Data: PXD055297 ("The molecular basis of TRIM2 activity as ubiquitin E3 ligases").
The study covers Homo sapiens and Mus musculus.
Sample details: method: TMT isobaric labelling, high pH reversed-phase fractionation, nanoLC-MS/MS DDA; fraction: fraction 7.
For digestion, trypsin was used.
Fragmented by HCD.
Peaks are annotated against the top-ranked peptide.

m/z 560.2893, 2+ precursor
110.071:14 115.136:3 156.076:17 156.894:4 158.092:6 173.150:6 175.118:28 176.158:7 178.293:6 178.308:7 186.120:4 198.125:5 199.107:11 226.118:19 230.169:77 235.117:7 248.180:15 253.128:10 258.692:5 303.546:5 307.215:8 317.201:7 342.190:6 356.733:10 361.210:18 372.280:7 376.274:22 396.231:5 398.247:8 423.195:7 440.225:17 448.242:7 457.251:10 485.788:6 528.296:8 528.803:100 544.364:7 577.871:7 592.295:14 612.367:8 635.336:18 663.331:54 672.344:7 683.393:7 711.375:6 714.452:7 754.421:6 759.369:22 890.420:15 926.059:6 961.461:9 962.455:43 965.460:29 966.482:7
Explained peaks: 175.118 y1 +R, 457.251 y4 +PQG, 672.344 y7 +SGA, 759.369 y8 +S, 361.210 b1 +(+229.16)-M, 448.242 b2 +S, 592.295 b4 +SG, 663.331 b5 +A, 158.092 y1-17, 342.190 y3-18, 440.225 y4-17, 635.336 a5, 226.118 internal GAP, 230.169 intact tag
Rank 1: (+229.16)-MSSGAPQGR (0.95)
Modified residues: a TMT 6/10/11-plex tag on the N-terminus
Formula: C42[13C]4H79N14[15N]O15S
Calculated mass: 1118.5705 Da
Precursor error: -5.8 ppm
Bond coverage: 5 of 8
Protein match: Nuclear mitotic apparatus protein 1 (Numa1, E9Q7G0)
Species: Mus musculus
Observed mass: 1118.564 Da
Order taken from the database: S3-G4, P6-G8